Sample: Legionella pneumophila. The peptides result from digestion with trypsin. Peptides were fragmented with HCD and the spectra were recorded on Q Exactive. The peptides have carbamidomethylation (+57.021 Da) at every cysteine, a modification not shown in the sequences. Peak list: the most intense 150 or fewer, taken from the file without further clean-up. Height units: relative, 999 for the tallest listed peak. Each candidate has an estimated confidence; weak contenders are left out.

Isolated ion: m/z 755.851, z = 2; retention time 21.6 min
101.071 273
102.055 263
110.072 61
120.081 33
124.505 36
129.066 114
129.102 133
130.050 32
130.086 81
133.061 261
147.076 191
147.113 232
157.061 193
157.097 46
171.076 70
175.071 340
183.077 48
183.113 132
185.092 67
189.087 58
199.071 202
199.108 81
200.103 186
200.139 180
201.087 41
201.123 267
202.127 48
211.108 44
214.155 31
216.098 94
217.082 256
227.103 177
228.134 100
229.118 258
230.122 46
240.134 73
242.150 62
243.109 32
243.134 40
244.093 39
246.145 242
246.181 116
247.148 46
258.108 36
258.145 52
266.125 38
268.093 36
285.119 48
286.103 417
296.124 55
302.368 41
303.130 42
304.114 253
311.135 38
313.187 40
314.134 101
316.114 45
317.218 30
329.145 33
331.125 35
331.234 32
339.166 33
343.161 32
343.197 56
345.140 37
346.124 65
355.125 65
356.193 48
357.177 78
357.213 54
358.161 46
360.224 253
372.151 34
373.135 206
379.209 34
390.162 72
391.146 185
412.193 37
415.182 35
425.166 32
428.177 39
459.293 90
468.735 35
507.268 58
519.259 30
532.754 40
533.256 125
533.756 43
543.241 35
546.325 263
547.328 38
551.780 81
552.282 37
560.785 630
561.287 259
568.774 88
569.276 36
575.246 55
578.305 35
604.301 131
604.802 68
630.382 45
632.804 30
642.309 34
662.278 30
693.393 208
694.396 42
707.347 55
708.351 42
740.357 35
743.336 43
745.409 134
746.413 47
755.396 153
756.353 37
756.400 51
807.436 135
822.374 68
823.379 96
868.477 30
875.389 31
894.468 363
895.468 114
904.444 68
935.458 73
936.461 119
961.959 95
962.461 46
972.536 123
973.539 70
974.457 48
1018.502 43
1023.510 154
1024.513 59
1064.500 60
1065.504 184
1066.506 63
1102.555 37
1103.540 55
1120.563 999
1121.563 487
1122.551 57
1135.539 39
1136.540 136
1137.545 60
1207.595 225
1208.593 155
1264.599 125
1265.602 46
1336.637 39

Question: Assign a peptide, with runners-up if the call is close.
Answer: SSQ(deam)SPESNFSVNVK (prob. 90%)

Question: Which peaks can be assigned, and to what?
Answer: y1 147.113; y2 246.181; y3 360.224; y4 459.293; y5 546.325; y6 693.393; y7 807.436; y8 894.468; y9 1023.510; y10 1120.563; y10++ 560.785; y11 1207.595; y11++ 604.301; y12 1336.637; b2 175.071; b3 304.114; b4 391.146; y1-H2O 129.102; y1-NH3 130.086; y3-NH3 343.197; y10-H2O 1102.555; y10-NH3 1103.540; y10-H2O++ 551.780; b2-H2O 157.061; b3-H2O 286.103; b4-H2O 373.135; a2 147.076; int. SP-CO 157.097; int. SP 185.092; int. SQ(deam)-CO 189.087; int. SQ(deam)-H2O 199.071; int. PE-CO 199.108; int. SQ(deam) 217.082; int. PE 227.103; int. Q(deam)SP-H2O 296.124; int. VNV 313.187; int. Q(deam)SP 314.134; int. ESN 331.125; int. PESN 428.177; int. PESNF 575.246; int. PESNFS 662.278; imm E 102.055; imm F 120.081; y5 iso1 547.328; y10-H2O++ iso1 552.282; y10++ iso1 561.287; y11++ iso1 604.802; y6 iso1 694.396; y8 iso1 895.468; y9 iso1 1024.513; y10 iso1 1121.563; y11 iso1 1208.593

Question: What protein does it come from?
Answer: SPOR domain-containing protein (JBJ86_01950, A0AAN5PH53), residues 34 to 47; number of other genes with the same peptide: 3.

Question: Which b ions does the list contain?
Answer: b2, b3 and b4.

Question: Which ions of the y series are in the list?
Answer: y1, y2, y3, y4, y5, y6, y7, y8, y9, y10, y11 and y12.

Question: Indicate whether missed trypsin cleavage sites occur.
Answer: No site was missed.